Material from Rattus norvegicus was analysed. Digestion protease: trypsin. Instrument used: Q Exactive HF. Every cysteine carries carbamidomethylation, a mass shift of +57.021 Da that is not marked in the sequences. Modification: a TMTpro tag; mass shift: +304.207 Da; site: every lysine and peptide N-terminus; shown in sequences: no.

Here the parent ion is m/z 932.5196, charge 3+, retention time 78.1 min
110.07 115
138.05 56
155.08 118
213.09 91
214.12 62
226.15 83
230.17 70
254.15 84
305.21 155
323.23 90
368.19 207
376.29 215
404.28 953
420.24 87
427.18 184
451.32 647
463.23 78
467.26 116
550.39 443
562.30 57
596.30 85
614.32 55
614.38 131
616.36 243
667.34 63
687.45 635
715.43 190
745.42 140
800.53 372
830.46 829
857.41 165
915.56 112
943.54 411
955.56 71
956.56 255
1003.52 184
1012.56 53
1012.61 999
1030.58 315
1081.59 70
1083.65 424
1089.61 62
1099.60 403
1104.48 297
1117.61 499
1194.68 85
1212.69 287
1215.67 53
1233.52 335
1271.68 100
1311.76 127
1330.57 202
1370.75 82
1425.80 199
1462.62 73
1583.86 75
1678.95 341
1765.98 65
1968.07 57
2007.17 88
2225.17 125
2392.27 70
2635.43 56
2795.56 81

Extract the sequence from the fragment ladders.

A neutral mass of 2794.537 Da follows from the precursor at m/z 932.5196 with charge 3+.

Stepping through the y ions from the C-terminus, beginning from water plus a proton (19.018):
y1 451.32: +432.30 = K(+304.21)
y2 550.39: +99.07 = V
y3 687.45: +137.06 = H
y4 800.53: +113.08 = L/I
y5 915.56: +115.03 = D
y6 1012.61: +97.05 = P
y7 1083.65: +71.04 = A
y8 1212.69: +129.04 = E
y9 1311.76: +99.07 = V
y10 1425.80: +114.04 = N
y 1678.95: +253.15 = a gap (could be P + R, in either order)
y 1765.98: +87.03 = S
y 2392.27: +626.29 = a stretch of undetermined residues
Step from the last y ion to MH+: 403.27 = V with the terminal +304.21

We read the b series from the N-terminus, starting from a proton (1.007):
b1 404.28: +403.27 = V with the terminal +304.21
b3 616.36: +212.08 = a gap (could be D + P, in either order)
b4 715.43: +99.07 = V
b5 830.46: +115.03 = D
b6 943.54: +113.08 = L/I
b7 1030.58: +87.04 = S
b8 1117.61: +87.03 = S
b10 1271.68: +154.07 = a gap (could be G + P, in either order)
b11 1370.75: +99.07 = V
b13 1583.86: +213.11 = a gap (could be G + R, or N + V, in either order)

So far the sequence reads V{212.08}VDLSS{154.07}VNVEAPDLHVK, with masses in place of the unread parts. Any L could be I.

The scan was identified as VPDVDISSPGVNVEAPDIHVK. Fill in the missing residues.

212.08 Da is PD, whose residues add up to 212.080.
154.07 Da is PG, whose residues add up to 154.074.
Peptide mass: 2794.536 Da (calculated).

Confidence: secure, 99%
Ions assigned:
  1012.61 y6
  404.28 b1
  830.46 b5
  451.32 y1
  687.45 y3
  1117.61 b8
  550.39 y2
  1083.65 y7
  943.54 b6
  1099.60 b8-H2O
  800.53 y4
  1678.95 y13
  1030.58 b7
  1212.69 y8
  616.36 b3
  376.29 a1
  368.19 internal-PGVN
  1425.80 y10
  715.43 b4
  427.18 internal-PDVD
  305.21 whole tag
  1311.76 y9
  155.08 internal-PG
  467.26 internal-PGVNV
  110.07 imm H
  915.56 y5
  1271.68 b10
  213.09 internal-PD
  596.30 internal-PGVNVE
  1194.68 y8-H2O
  254.15 internal-PGV
  1370.75 b11
  2795.56 parent
  463.23 internal-PDIH
  1583.86 b13
  1081.59 y18-H2O++
  2392.27 y20
  1765.98 y14
  1089.61 a8
  214.12 internal-VN
  562.30 internal-PDIHV
  1012.56 b7-H2O